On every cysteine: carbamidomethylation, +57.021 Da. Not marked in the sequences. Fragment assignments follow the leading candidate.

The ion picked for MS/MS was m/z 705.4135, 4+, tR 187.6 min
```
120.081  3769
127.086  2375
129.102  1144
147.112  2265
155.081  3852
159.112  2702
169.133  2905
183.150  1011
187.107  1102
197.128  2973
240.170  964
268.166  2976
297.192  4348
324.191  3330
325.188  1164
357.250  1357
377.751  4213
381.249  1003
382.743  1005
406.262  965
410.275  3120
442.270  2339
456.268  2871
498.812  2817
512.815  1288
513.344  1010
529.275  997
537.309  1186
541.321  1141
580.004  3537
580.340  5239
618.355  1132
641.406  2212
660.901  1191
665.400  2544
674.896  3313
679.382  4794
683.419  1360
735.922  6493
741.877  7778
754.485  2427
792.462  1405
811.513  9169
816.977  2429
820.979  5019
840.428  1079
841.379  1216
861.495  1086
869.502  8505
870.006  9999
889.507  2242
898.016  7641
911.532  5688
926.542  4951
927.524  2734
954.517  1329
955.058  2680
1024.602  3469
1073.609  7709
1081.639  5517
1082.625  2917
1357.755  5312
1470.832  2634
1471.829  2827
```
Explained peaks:
* 120.081 = immonium F
* 127.086 = int GP-CO
* 129.102 = y1-H2O
* 147.112 = y1
* 155.081 = int GP
* 159.112 = int SV-CO
* 187.107 = int SV
* 268.166 = int LGP
* 325.188 = int LGPG
* 357.250 = y3
* 377.751 = y6 2+
* 381.249 = int PGIL
* 382.743 = b7-H2O 2+
* 406.262 = y7 2+
* 456.268 = b8 2+
* 512.815 = b9 2+
* 513.344 = y4
* 537.309 = y9 2+
* 541.321 = b10 2+
* 580.004 = y16 3+
* 580.340 = y16 3+ isotope
* 618.355 = b12 2+
* 641.406 = y5
* 665.400 = b6-H2O
* 674.896 = b13 2+
* 679.382 = y12 2+
* 683.419 = b6
* 735.922 = y13 2+
* 754.485 = y6
* 792.462 = y14 2+
* 811.513 = y7
* 816.977 = b16 2+
* 820.979 = y15 2+
* 869.502 = y16 2+
* 870.006 = y16 2+ isotope
* 889.507 = y17-NH3 2+
* 898.016 = y17 2+
* 911.532 = b8
* 926.542 = y8
* 1024.602 = b9
* 1073.609 = y9
* 1081.639 = b10
* 1357.755 = y12
* 1470.832 = y13
* 1471.829 = y13 isotope
Rank 1: TRKPLSVELGPGILGNIFDGIQRPLK
Confidence: confident, 99%
Modifications: none
Mass error: +0.7 ppm
Matched intensity: 77%
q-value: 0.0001
Observed mass: 2817.625 Da

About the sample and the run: Proteins were digested with trypsin. The mass spectrometer used for acquisition was Q Exactive.